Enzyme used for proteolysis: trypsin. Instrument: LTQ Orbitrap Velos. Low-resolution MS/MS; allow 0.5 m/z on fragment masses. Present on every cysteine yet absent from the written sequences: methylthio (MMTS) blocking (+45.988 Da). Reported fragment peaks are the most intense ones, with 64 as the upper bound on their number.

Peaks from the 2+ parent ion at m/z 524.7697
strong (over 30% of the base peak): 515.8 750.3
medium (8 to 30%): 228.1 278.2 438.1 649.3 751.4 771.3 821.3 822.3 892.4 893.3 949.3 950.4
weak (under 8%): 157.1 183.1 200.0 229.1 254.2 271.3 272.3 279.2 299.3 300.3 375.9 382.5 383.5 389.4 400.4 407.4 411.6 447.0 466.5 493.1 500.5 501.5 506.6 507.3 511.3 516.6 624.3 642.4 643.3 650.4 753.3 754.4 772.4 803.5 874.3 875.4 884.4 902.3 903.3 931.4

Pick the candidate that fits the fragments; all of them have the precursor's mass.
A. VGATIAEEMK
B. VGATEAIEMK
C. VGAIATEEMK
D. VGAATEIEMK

Final answer: D, VGAATEIEMK. The b and y ions that match come to 12 for A, 12 for B, 12 for C and 17 for D.

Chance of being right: 0.99
Fragment assignments: 157.1 is b2; 228.1 is b3; 271.3 is a4; 278.2 is y2; 299.3 is b4; 400.4 is b5; 407.4 is y3; 447.0 is y8 2+; 511.3 is b6-H2O; 515.8 is precursor-H2O 2+; 624.3 is b7-H2O; 642.4 is b7; 643.3 is b7 isotope; 649.3 is y5; 650.4 is y5 isotope; 750.3 is y6; 751.4 is y6 isotope; 753.3 is b8-H2O; 754.4 is b8-H2O isotope; 771.3 is b8; 772.4 is b8 isotope; 821.3 is y7; 822.3 is y7 isotope; 892.4 is y8; 893.3 is y8 isotope; 902.3 is b9; 903.3 is b9 isotope; 949.3 is y9; 950.4 is y9 isotope